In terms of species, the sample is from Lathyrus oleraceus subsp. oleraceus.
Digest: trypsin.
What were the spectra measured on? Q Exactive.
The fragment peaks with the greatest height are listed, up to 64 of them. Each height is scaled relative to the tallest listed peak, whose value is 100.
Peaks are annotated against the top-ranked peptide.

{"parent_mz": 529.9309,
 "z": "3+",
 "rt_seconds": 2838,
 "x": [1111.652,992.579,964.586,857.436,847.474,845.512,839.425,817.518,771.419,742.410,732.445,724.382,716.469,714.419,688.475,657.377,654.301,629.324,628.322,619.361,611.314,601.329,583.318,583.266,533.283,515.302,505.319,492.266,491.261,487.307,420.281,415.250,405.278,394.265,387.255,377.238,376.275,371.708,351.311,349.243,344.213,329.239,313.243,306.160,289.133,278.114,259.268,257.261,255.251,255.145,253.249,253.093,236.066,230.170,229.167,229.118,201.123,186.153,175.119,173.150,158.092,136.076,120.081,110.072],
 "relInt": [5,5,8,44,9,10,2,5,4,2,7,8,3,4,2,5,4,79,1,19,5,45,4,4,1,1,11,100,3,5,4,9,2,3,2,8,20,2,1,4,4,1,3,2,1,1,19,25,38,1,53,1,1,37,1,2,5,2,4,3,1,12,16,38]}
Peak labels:
175.12 → y1
306.16 → y2
583.27 → y4
654.30 → y5
344.21 → b1
415.25 → b2
657.38 → b4
771.42 → b5
158.09 → y1-NH3
289.13 → y2-NH3
387.26 → a2
136.08 → immonium Y
230.17 → whole tag
Suggested sequence: [+229.1629]-NALENYAYNMR (probable)
Mods: a TMT 6/10/11-plex tag on the N-terminus; Chemical formula: C66[13C]4H107N18[15N]O21S; Monoisotopic mass: 1586.7714 Da; Mass error: -0.3 ppm; Backbone bonds with an ion: 8 of 10; Measured neutral mass: 1586.771 Da
Probable co-eluting peptide: [+229.1629]-FDHIDINEK[+229.1629] (3+, m/z 530.30): y1 376.28, b2 492.27, y2 505.32, y3 619.36, b3 629.32, y4 732.45, b4 742.41, y5 847.47, b5 857.44